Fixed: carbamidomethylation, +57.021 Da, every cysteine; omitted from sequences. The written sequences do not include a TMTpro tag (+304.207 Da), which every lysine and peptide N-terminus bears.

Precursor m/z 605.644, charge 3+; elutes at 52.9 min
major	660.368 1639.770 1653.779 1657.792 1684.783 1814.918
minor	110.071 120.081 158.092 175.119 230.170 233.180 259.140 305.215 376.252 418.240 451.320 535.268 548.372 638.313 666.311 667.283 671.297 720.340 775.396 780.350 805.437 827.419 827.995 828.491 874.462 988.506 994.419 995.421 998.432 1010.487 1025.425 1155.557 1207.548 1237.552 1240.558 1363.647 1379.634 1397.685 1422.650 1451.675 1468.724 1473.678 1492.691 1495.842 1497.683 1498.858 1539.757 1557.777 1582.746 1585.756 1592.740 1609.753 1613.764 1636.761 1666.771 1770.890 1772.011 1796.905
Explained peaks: y1 = 175.12, y4 = 418.24, y6 = 660.37, y7 = 775.40, y8 = 874.46, y9 = 988.51, y14^2 = 720.34, b1 = 376.25, b6 = 827.42, b9 = 1155.56, b11 = 1397.69, b12 = 1468.72, b13 = 1539.76, y1-17 = 158.09, y2-17 = 259.14, y11-17 = 1207.55, y14-17 = 1422.65, parent = 1814.92, tag ion = 305.22
Peptide matches:
1. AGTGVDNVDLEAATR and a sodium ion in place of a proton (+21.982 Da), position not fixed by the fragments	strong, 90%
Protein match: D-3-phosphoglycerate dehydrogenase (Phgdh, O08651); Position in protein: 76-90; Protein's organism: Rattus norvegicus; Precursor neutral mass: 1813.910 Da

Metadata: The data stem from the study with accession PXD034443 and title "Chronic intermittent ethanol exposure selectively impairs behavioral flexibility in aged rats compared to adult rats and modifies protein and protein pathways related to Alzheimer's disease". The origin of the sample is Rattus norvegicus. Sample conditions: material: hippocampus; time: aged (70 weeks old at start); tmt mix: ethanol gavage and water gavage rats; fraction: 12. The peptides result from digestion with trypsin. Run on Q Exactive HF.